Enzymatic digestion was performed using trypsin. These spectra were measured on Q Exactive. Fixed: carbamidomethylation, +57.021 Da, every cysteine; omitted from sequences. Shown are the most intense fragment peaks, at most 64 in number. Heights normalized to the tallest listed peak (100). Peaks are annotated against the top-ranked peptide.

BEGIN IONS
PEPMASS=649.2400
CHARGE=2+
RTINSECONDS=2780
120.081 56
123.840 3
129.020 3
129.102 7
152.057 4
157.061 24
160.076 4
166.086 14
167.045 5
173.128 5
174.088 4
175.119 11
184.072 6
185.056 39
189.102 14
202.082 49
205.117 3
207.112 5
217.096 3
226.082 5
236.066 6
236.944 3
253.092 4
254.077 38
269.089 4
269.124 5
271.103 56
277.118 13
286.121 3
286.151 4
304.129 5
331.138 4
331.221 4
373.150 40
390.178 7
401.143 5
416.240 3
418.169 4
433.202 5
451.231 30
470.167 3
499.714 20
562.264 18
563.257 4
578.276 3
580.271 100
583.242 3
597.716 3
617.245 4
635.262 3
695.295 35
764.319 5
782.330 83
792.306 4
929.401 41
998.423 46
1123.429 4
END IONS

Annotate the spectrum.
166.086 = y1; 451.231 = y3; 580.271 = y4; 695.295 = y5; 782.330 = y6; 929.401 = y7; 202.082 = b2; 277.118 = y2-H2O; 562.264 = y4-H2O; 764.319 = y6-H2O; 998.423 = y8-H3PO4; 499.714 = y8-H3PO4^2; 184.072 = b2-H2O; 185.056 = b2-NH3; 271.103 = b3-H3PO4; 418.169 = b4-H3PO4; 174.088 = a2; 286.151 = int ER; 120.081 = imm F

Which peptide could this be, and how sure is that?
SNS(ph)FSDEREF
How sure: almost certain
Other candidates: n/a